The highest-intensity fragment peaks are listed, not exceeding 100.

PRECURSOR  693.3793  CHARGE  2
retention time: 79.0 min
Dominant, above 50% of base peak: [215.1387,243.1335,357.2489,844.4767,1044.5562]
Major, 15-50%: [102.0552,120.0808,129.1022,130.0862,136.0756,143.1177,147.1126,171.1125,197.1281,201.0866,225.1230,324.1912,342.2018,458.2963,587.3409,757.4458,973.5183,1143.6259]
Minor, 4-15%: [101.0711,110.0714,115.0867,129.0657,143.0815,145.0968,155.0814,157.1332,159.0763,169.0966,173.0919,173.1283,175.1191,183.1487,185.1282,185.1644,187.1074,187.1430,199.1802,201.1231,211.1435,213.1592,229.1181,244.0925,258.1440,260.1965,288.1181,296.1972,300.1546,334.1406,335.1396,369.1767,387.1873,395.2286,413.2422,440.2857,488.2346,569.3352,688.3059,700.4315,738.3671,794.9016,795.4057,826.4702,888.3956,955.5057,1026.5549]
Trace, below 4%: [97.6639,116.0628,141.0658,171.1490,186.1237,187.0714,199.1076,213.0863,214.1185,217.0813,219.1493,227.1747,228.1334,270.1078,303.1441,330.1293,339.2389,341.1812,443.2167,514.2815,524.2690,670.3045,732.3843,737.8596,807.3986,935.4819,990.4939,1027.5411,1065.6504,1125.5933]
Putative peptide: Q(deam)LVAESGIQ(deam)TPIK
Probability: 99%
Other contenders: -
PTMs: deamidation on Q1 and deamidation on Q9 | Molecular formula: C61H104N14O22 | Calculated mass: 1384.7450 Da | Error: -0.7 ppm | Cleavages seen: 10 of 12 | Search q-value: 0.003
Explained peaks: y1 (147.11), y2 (260.20), y3 (357.25), y4 (458.30), y5 (587.34), y7 (757.45), y8 (844.48), y9 (973.52), y10 (1044.56), y11 (1143.63), b2 (243.13), b3 (342.20), b4 (413.24), y1-H2O (129.10), y1-NH3 (130.09), y3-H2O (339.24), y4-H2O (440.29), y8-H2O (826.47), y9-H2O (955.51), y10-H2O (1026.55), b2-H2O (225.12), b3-H2O (324.19), b4-H2O (395.23), b5-H2O (524.27), a1 (102.06), a2 (215.14), internal VA-CO (143.12), internal VA (171.11), internal AE-CO (173.09), internal PI-CO (183.15), internal LV-CO (185.16), internal TP (199.11), internal AE (201.09), internal PI (211.14), internal LV (213.16), internal ES (217.08), internal SGI (258.14), internal AES-H2O (270.11), internal AES (288.12), internal VAE (300.15), internal VAES (387.19)

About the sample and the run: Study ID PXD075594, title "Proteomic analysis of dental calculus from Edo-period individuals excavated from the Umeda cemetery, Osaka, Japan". Sample details: organism: Homo sapiens; material: dental calculus (archaeological). Digestion of the proteins employed trypsin. Fragmentation by HCD; spectra measured on Q Exactive Plus.